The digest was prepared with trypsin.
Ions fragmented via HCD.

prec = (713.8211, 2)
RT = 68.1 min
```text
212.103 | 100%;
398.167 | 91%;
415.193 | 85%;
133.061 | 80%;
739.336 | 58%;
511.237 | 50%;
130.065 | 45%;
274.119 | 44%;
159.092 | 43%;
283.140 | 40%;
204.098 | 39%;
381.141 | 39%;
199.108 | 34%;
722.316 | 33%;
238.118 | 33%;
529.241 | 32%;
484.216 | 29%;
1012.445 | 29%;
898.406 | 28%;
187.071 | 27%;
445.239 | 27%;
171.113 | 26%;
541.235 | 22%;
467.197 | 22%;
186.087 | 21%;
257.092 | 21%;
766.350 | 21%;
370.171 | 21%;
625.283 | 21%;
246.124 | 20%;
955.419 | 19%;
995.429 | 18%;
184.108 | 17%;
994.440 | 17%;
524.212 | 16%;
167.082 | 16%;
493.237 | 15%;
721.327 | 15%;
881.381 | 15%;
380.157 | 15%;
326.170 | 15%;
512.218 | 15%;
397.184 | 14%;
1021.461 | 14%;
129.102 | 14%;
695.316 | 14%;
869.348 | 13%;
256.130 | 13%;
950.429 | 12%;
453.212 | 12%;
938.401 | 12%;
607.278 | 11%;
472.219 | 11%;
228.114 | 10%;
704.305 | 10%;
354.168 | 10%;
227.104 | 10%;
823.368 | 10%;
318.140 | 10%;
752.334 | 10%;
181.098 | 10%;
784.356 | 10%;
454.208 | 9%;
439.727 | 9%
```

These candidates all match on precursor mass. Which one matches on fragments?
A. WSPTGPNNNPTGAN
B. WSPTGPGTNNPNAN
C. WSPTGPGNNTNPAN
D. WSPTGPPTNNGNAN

Best fit: B
Number of matched b and y ions: 7 for A, 11 for B, 9 for C and 9 for D.

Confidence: high, 99%
Ions assigned: y1 (133.061), imm(W) (159.092), int PT-CO (171.113), int PT-H2O (181.098), int NP-CO (184.108), y2-H2O (186.087), y2-NH3 (187.071), int PT (199.108), y2 (204.098), int NP (212.103), int PTG-H2O (238.118), a2 (246.124), int PTG (256.130), b2 (274.119), int PNA (283.140), y3 (318.140), int PGTN (370.171), y4-H2O (397.184), y4-NH3 (398.167), y4 (415.193), b4-H2O (454.208), b4 (472.219), int PGTNN (484.216), b5 (529.241), b8-H2O (766.350), b8 (784.356), b9-NH3 (881.381), b9 (898.406), y10-NH3 (938.401), y10 (955.419), b10-H2O (994.440), b10-NH3 (995.429), b10 (1012.445)